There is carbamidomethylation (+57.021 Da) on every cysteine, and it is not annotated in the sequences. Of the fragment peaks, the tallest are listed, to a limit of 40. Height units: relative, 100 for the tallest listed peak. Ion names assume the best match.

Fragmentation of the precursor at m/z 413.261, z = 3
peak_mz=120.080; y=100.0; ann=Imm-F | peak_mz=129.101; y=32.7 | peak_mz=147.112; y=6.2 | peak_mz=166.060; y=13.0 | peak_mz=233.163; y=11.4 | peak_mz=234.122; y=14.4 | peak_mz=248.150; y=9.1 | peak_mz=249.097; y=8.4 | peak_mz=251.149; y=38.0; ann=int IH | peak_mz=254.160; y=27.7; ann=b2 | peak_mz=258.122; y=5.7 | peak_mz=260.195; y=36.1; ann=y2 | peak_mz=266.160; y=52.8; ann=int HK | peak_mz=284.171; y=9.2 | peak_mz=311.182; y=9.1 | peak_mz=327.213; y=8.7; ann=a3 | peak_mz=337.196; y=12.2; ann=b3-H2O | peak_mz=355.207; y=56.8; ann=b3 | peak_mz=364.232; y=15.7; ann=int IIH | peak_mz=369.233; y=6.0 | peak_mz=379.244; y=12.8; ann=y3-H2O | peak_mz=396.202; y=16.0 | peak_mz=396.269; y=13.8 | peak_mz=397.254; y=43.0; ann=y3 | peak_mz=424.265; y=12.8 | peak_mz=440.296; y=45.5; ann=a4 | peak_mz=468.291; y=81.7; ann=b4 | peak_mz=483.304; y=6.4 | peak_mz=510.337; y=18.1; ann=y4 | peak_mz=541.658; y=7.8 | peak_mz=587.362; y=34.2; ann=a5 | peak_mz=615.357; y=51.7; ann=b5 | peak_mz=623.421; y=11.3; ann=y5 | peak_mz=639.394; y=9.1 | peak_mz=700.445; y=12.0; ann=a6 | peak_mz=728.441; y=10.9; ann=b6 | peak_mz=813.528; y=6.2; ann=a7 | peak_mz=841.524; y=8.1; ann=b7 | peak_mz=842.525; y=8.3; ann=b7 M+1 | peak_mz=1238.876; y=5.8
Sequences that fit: {"RPTIFIIHKI": "99%"}
Formula: C60H100N16O12
Share of listed intensity explained: 78%
Protein match: Uroporphyrin-III C/tetrapyrrole (Corrin/Porphyrin) methyltransferase (Fjoh_0007, A5FP30)
Residues: 228-237
Organism: Flavobacterium johnsoniae
Precursor neutral mass: 1236.761 Da

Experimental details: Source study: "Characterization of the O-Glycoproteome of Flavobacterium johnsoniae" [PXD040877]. Origin (species): Flavobacterium johnsoniae UW101. Sample conditions: strain: UW101; material: soluble fraction; extract: SDS-PAGE gel bands, trypsin digest. The proteins were cleaved with trypsin. Instrument of acquisition: Orbitrap Fusion Lumos.